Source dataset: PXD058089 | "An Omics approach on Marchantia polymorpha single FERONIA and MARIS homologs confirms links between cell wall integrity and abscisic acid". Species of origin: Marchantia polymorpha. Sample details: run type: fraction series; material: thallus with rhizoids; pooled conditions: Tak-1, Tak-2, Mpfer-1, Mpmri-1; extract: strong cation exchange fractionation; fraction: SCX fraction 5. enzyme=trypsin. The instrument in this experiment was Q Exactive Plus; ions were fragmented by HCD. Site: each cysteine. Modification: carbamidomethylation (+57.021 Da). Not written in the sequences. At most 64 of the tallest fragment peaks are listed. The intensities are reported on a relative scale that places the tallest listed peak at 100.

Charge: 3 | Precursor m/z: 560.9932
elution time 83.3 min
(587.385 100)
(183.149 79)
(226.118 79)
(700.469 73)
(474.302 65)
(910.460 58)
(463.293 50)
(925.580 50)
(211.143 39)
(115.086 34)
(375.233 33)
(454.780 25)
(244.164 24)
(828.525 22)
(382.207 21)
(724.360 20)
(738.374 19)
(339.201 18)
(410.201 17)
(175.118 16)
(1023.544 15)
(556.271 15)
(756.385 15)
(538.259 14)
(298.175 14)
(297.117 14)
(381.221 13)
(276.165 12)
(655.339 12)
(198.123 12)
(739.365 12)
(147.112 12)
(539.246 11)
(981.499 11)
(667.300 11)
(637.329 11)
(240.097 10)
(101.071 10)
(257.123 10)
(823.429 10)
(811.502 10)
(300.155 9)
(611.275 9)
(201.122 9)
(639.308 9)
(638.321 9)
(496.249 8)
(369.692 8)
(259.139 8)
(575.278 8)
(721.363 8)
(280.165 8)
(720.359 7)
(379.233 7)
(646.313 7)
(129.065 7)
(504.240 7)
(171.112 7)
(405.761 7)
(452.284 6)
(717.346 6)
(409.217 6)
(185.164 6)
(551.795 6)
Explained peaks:
- 101.07: a1
- 171.11: int(GL)
- 175.12: y1
- 198.12: int(PQ-CO)
- 201.12: int(VT)
- 226.12: int(PQ)
- 240.10: b2-NH3
- 257.12: b2
- 259.14: y2-NH3
- 276.17: y2
- 280.17: int(VTP-H2O)
- 297.12: b3-NH3
- 298.18: int(VTP)
- 300.16: int(GLE)
- 339.20: int(PQI)
- 375.23: y3
- 405.76: y7-H2O²⁺
- 409.22: b4-H2O
- 410.20: b4-NH3
- 452.28: int(PQIL)
- 454.78: y8-NH3²⁺
- 463.29: y8²⁺
- 474.30: y4
- 538.26: b5-H2O
- 539.25: b5-NH3
- 556.27: b5
- 587.39: y5
- 637.33: b6-H2O
- 655.34: b6
- 700.47: y6
- 738.37: b7-H2O
- 739.37: b7-NH3
- 756.39: b7
- 811.50: y7-NH3
- 828.53: y7
- 925.58: y8
- 981.50: b9
Peptide: QQGLEVTPQILVVTR - 99%
Mods: none | Calculated monoisotopic mass: 1679.9570 Da | Intensity explained: 65% | Protein: Sucrose synthase (MARPO_0122s0057, A0A2R6W9W3) | Position in protein: 320-334 | Order taken from the database: G3-E5
Probably mixed in: SENFDELMAAAAEER (3+), giving y4 504.24, y5 575.28, y6 646.31, y7 717.35